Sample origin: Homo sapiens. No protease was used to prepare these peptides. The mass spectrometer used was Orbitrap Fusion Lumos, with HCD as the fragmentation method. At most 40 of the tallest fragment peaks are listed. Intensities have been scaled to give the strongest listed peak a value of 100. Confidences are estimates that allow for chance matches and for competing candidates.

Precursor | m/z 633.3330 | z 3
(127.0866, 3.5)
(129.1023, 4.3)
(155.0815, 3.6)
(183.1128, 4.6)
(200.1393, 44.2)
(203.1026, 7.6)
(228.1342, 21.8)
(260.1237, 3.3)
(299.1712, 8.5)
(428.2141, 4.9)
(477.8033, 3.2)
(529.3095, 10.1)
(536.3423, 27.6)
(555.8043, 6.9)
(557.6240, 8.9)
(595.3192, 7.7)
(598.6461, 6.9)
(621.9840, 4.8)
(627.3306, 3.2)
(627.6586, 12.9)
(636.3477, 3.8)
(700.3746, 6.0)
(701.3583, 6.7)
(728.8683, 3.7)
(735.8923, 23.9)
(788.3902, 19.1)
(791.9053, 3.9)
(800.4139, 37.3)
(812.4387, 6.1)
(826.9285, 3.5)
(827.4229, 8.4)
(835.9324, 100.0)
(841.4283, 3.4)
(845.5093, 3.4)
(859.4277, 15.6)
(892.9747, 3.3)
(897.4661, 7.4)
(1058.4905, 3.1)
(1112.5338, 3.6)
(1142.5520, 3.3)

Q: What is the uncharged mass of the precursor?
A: 1896.977 Da, from (m/z − 1.00728) × 3.

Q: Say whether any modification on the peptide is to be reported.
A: No, there is none to report.

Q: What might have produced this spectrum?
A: NLAEAQRQKASGDSARPV
Assignment confidence: confident, 99%

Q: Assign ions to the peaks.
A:
529.3095	y5
701.3583	y7
788.3902	y8
859.4277	y9
636.3477	y12++
700.3746	y13++
735.8923	y14++
800.4139	y15++
835.9324	y16++
557.6240	y16+++
595.3192	y17+++
228.1342	b2
299.1712	b3
428.2141	b4
555.8043	b10++
791.9053	y15-NH3++
826.9285	y16-H2O++
827.4229	y16-NH3++
200.1393	a2
627.3306	p-H2O+++
627.6586	p-NH3+++